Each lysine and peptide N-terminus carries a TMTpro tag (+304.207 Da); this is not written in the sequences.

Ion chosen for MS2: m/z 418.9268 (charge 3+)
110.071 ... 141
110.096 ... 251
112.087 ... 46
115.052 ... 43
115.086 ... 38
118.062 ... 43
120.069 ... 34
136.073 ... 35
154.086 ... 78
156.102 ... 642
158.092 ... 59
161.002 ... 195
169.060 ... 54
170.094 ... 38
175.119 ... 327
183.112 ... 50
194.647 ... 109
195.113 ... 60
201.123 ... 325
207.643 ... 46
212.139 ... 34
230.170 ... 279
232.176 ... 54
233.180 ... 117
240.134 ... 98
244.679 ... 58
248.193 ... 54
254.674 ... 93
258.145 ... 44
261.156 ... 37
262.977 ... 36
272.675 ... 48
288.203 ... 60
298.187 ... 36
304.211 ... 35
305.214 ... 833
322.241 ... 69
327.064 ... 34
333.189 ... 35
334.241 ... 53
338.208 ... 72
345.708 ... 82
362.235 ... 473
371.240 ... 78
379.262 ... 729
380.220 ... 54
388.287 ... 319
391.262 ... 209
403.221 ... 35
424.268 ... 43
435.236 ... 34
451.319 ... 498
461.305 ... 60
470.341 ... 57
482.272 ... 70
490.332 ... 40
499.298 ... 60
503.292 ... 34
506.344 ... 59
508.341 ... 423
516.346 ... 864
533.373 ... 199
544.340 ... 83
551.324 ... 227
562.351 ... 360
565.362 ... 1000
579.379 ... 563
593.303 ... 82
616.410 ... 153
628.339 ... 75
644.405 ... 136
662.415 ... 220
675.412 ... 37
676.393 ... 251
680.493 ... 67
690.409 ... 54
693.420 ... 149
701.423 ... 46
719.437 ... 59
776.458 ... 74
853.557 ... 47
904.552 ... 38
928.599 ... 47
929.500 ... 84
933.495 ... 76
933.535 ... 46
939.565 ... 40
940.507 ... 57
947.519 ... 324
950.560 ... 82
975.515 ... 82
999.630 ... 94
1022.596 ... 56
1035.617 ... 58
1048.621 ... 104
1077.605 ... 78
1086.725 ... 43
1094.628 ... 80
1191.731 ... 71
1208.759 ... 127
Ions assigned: 451.319 = y(1), 508.341 = y(2), 254.674 = y(2) 2+, 565.362 = y(3), 693.420 = y(4), 362.235 = b(1), 562.351 = b(3), 690.409 = b(4), 490.332 = y(2)-H2O, 675.412 = y(4)-H2O, 676.393 = y(4)-NH3, 544.340 = b(3)-H2O, 334.241 = a(1), 662.415 = a(4), 305.214 = intact tag
Peptide: GTVQGGK
Certainty: 95%
Other candidates: none close
PTMs: only the fixed ones
Explained intensity: 32%
Backbone bonds with an ion: 5 of 6
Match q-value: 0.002
From protein: Cadherin-3 (Cdh3, P10287)
Position in protein: 77-83
Taxon: Mus musculus
Observed mass: 1253.759 Da
Residues whose order the peaks leave open: T2-V3

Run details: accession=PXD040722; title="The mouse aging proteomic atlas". Taxonomy: Mus musculus. Sample details: strain: C57BL/6J; genotype: wild type; mixed in run: ages 6, 15, 24 and 30 months. Proteolysis: trypsin. Data acquired on Orbitrap Fusion Lumos.